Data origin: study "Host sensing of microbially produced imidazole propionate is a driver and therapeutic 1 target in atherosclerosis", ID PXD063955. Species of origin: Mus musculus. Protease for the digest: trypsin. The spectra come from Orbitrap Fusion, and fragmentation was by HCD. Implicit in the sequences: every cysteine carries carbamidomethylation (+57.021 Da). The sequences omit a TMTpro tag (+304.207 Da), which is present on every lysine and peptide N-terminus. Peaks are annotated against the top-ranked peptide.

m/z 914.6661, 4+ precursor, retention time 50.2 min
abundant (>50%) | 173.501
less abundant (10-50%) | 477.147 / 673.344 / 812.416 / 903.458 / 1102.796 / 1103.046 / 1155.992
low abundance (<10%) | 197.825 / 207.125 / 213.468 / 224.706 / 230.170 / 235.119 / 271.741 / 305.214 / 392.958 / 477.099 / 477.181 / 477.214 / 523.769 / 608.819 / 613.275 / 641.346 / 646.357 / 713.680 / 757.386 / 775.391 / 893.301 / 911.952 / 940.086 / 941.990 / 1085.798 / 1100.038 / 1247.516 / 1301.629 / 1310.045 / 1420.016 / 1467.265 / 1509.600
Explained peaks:
646.36  y6
775.39  y7 +E
903.46  y9 +GA
1155.99  y21^2+
812.42  b5
523.77  b7^2+ +PH
608.82  b9^2+ +VA
673.34  b10^2+ +E
757.39  b12^2+ +PA
1247.52  y23-NH3^2+
305.21  cleaved tag
Peptide: TAM(ox)STPHVAEPAENEHDEQDENGAEASAELR - fairly high
Mods: oxidation on M3; Error: +1.4 ppm; Explained intensity: 24%; Cleavages seen: 8 of 30; Source protein: Moesin (Msn, P26041); Residues: 465-495; Neutral mass: 3654.635 Da